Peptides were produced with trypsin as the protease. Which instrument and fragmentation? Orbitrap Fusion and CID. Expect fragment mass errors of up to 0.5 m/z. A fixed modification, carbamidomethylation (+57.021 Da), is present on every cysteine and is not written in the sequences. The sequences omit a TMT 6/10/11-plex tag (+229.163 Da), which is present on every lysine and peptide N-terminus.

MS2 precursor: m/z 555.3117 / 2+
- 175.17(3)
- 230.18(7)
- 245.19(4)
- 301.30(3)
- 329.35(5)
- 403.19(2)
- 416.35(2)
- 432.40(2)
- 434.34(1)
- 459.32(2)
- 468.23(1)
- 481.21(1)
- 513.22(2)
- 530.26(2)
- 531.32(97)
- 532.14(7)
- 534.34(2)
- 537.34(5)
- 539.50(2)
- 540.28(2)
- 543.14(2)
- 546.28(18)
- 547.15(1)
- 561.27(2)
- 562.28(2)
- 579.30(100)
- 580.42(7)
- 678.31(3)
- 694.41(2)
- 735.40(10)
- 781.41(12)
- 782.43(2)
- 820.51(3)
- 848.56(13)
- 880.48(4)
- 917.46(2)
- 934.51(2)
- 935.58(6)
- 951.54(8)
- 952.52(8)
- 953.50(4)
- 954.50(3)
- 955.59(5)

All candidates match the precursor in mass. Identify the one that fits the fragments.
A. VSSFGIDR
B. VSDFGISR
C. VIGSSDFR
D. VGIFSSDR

B
b and y ions that find a matching peak: 9 for A, 12 for B, 4 for C and 5 for D.

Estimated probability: 99%
Interpreted peaks: {"579.30": "y5", "531.32": "b3", "546.28": "precursor-H2O^2", "848.56": "b6", "781.41": "y7", "735.40": "b5", "580.42": "y5+i", "532.14": "b3+i", "935.58": "b7", "329.35": "b1", "245.19": "y2-NH3", "175.17": "y1", "301.30": "a1", "820.51": "a6", "678.31": "b4", "416.35": "b2", "782.43": "y7+i"}